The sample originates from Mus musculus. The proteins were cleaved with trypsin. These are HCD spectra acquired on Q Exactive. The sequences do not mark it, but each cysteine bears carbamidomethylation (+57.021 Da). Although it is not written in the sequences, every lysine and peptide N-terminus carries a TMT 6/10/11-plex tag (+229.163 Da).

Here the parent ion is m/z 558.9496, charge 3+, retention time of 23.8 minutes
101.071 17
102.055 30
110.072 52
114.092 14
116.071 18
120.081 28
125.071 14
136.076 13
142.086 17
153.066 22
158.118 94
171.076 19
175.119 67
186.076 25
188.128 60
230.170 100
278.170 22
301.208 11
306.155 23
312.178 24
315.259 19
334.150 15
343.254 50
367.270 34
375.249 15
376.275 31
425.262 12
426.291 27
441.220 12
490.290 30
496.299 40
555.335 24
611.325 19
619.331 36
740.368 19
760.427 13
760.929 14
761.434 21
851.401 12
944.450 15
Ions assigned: y1 175.12 | y2 312.18 | y3 425.26 | y4 496.30 | y5 611.33 | y6 740.37 | b1 343.25 | b2 490.29 | b3 619.33 | y7-17 851.40 | b2-64 426.29 | b3-64 555.34 | a1 315.26 | imm Q 101.07 | imm E 102.06 | imm H 110.07 | intact tag 230.17
Possible peptides:
1. IM(ox)ESTQEDALHR 0.99
Mods: oxidation on M2 | Precursor mass error: +1.4 ppm | Explained intensity: 51% | Bonds covered: 9 of 11 | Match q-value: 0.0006 | Observed mass: 1673.827 Da | Residues the ladder does not order: S4-Q6